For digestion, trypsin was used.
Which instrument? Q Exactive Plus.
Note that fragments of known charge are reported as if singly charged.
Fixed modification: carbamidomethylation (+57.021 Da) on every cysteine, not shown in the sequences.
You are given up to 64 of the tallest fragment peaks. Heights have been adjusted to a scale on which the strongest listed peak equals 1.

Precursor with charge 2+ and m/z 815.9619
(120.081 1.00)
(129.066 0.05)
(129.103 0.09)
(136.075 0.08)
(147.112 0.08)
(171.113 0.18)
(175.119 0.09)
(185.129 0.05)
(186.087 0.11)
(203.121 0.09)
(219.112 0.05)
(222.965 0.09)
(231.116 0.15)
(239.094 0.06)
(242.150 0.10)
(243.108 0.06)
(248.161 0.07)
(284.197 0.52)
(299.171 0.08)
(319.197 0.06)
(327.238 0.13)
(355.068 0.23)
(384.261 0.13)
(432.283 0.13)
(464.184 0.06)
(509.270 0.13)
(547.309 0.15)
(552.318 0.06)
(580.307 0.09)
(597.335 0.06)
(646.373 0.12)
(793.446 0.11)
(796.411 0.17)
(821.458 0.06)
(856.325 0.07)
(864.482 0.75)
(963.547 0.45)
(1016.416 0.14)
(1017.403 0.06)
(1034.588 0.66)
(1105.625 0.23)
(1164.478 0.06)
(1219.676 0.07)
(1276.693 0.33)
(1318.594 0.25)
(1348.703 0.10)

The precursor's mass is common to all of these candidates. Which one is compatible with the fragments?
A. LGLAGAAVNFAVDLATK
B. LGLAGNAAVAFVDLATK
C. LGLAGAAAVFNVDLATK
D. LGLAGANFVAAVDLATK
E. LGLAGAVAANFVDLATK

The answer is B.

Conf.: 99%
Identified fragments: 147.112 y1; 248.161 y2; 319.197 y3; 432.283 y4; 547.309 y5; 646.373 y6; 793.446 y7; 864.482 y8; 963.547 y9; 1034.588 y10; 1105.625 y11; 1219.676 y12; 1276.693 y13; 171.113 b2; 284.197 b3; 597.335 b7; 129.103 y1-H2O; 509.270 b6-NH3; 580.307 b7-NH3; 821.458 b10-NH3; 129.066 int(AG); 185.129 int(LA); 186.087 int(NA); 219.112 int(AF); 242.150 int(GLA); 243.108 int(AGN); 299.171 int(GLAG); 120.081 imm F